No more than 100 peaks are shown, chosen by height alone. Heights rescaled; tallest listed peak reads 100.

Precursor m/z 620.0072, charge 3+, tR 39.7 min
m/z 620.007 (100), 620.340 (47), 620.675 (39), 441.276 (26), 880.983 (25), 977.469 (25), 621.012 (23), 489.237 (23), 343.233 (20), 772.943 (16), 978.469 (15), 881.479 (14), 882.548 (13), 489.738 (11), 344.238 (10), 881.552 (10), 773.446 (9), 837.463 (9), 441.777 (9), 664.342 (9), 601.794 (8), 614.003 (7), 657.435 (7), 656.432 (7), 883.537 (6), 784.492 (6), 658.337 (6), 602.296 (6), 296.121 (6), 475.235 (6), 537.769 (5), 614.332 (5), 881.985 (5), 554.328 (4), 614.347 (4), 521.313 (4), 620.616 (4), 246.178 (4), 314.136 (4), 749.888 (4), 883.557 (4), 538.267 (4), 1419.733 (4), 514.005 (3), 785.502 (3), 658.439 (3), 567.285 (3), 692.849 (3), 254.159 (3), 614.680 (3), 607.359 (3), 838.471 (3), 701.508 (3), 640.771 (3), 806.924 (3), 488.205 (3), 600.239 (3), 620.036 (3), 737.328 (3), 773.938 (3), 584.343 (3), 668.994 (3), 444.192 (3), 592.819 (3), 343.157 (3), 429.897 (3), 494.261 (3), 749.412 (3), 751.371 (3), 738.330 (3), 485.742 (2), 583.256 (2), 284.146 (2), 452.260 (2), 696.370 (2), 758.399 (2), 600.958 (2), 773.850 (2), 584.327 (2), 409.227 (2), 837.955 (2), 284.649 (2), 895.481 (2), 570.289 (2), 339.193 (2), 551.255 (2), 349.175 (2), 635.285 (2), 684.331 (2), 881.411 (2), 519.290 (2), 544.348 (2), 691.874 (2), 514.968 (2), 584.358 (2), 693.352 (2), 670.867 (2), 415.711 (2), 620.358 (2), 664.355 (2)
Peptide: PSEPRPSPEPQISIPVK
How sure: near certain
Cleavages seen: 12 of 16
Protein: Pyruvate dehydrogenase protein X component, mitochondrial (PDHX, O00330)
Location: 156-172
Taxon: Homo sapiens
Observed mass: 1857.000 Da
Stretches of unproven order: P4-R5, P8-E9, S13-I14, V16-K17
Assignments:
246.18 → y2
254.16 → internal-PR
284.15 → b5 2+
296.12 → b3-H2O
314.14 → b3
343.23 → y3
344.24 → y3 13C
415.71 → b8-H2O 2+
441.28 → y8 2+
441.78 → y8 2+ 13C
489.24 → b9 2+
489.74 → b9 2+ 13C
537.77 → b10 2+
538.27 → b10 2+ 13C
554.33 → y10 2+
567.29 → b5
601.79 → b11 2+
602.30 → b11 2+ 13C
614.00 → parent-H2O 3+
614.33 → parent-H2O 3+ 13C
620.01 → parent 3+
620.34 → parent 3+ 13C
620.68 → parent 3+ 13C2
621.01 → parent 3+ 13C3
656.43 → y6
658.34 → b12 2+
664.34 → b6
692.85 → b13-H2O 2+
693.35 → b13-H2O 2+ 13C
749.89 → b14-NH3 2+
751.37 → b7
758.40 → b14 2+
772.94 → y14 2+
773.45 → y14 2+ 13C
784.49 → y7
785.50 → y7 13C
806.92 → b15 2+
837.46 → y15 2+
880.98 → y16 2+
881.48 → y16 2+ 13C
881.55 → y8
881.99 → y16 2+ 13C2
977.47 → b9
978.47 → b9 13C

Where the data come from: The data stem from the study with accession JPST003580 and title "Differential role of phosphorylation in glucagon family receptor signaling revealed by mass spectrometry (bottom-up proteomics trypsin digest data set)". Biological source: Homo sapiens. Recorded for this sample: strain: FreeStyle 293-F; material: cells; treatment: vehicle (DMSO); time: 10 min. The protease used was trypsin.